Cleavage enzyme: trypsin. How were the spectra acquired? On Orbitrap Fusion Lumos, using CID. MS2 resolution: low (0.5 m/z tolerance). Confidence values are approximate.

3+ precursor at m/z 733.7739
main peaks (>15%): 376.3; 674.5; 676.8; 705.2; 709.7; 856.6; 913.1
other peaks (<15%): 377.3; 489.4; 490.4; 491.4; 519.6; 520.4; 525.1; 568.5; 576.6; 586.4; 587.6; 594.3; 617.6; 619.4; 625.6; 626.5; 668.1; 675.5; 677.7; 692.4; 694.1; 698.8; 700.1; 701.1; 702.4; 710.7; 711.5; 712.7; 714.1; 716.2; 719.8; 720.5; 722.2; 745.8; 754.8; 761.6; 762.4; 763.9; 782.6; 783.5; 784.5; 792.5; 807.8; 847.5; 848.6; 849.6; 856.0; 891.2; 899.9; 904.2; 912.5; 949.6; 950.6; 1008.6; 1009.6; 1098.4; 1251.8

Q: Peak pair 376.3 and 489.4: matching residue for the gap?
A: The two peaks differ by 113.1; this matches leucine or isoleucine (L/I), residue mass 113.1.

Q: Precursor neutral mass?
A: 2198.300 Da, from (m/z − 1.00728) × 3.

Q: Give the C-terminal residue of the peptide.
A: Residue: lysine (K).

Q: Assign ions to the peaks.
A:
376.3 y1
377.3 y1 M+1
489.4 y2
525.1 y8^2
568.5 b3-18
586.4 b3
674.5 y4
675.5 y4 M+1
676.8 b10^2
761.6 y5
762.4 y5 M+1
763.9 b12^2
848.6 y6
849.6 y6 M+1
856.0 b14^2
949.6 y7
950.6 y7 M+1

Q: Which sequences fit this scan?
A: DLK[+229.1629]PQNILVTSSGQIK[+229.1629] (99%)

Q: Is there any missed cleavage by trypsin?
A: Zero.

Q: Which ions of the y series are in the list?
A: y1, y2, y4, y5, y6, y7 and y8.

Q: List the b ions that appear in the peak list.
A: b3, b10, b12 and b14.